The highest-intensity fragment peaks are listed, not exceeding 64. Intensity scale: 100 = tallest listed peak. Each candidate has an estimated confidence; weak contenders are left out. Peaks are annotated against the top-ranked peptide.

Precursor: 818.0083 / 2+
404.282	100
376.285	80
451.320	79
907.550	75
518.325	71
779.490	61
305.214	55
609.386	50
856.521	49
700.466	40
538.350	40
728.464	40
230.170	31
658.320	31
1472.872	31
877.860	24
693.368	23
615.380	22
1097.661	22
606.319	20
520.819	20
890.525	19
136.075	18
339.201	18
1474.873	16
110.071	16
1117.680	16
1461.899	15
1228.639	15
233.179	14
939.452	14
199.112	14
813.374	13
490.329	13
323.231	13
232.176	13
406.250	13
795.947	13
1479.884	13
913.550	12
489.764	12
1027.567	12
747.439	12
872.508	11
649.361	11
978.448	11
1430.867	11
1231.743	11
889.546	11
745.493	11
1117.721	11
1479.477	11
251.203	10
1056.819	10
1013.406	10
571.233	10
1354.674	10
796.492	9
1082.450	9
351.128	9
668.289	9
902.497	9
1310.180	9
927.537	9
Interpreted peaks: 305.214 (tag ion), 339.201 (PIQ internal), 376.285 (a1), 404.282 (b1), 451.320 (y1), 490.329 (a2), 518.325 (b2), 538.350 (y2), 609.386 (y3), 615.380 (b3), 700.466 (a4), 728.464 (b4), 779.490 (y5), 856.521 (b5), 889.546 (y6-H2O), 890.525 (y6-NH3), 907.550 (y6), 913.550 (b6), 1097.661 (b8), 1117.680 (y8), 1231.743 (y9)
Call: (+304.21)-VNPIQGLASK(+304.21)
Reliability: 0.99
Formula: C61[13C]14H129N15[15N]4O20 | Calculated monoisotopic mass: 1634.0012 Da | Intensity explained: 59% | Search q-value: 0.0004

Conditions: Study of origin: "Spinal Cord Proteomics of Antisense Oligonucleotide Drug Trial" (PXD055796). Biological source: Homo sapiens. Recorded for this sample: run type: fraction series; material: spinal cord tissue; extract: high-pH reversed-phase peptide fraction; fraction: 28. The protein sample was treated with trypsin for digestion. Fragmentation by HCD; spectra measured on Orbitrap Astral.